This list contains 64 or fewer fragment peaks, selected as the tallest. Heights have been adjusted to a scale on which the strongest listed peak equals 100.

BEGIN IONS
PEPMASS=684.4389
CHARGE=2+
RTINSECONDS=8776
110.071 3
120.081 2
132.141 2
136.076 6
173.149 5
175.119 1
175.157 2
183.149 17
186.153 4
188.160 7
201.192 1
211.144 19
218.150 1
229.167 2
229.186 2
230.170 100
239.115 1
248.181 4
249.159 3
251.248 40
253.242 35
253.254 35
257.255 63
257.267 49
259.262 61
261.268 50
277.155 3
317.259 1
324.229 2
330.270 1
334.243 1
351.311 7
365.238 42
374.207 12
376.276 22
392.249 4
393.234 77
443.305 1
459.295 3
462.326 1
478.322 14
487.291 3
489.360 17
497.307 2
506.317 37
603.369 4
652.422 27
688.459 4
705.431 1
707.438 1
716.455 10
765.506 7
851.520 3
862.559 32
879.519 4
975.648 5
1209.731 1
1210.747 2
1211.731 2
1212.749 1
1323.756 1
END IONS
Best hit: [TMT6plex]-YLPIYLK[TMT6plex] (prob. 0.99)
Monoisotopic mass: 1366.8630 Da
Mass error: +0.2 ppm
Taxon: Mytilus galloprovincialis
Measured neutral mass: 1366.863 Da
Matched peaks: 230.170 [intact tag], 393.234 [b1], 365.238 [a1], 506.317 [b2], 862.559 [y5], 652.422 [y3], 376.276 [y1], 489.360 [y2], 478.322 [a2], 374.207 [int. PIY], 716.455 [b4], 765.506 [y4], 136.076 [imm. Y], 975.648 [y6], 603.369 [b3], 688.459 [a4], 879.519 [b5], 487.291 [int. LPIY], 851.520 [a5], 324.229 [int. LPI]

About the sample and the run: Sample: Mytilus galloprovincialis. The sample: material: oocytes; multiplexed conditions: seawater control, DMSO 1.5 M, ethylene glycol 1.5 M, each cryoprotectant with flash freezing or monitored slow freezing; fraction: 8. The proteins had been digested by trypsin. These spectra were measured on LTQ Orbitrap Elite.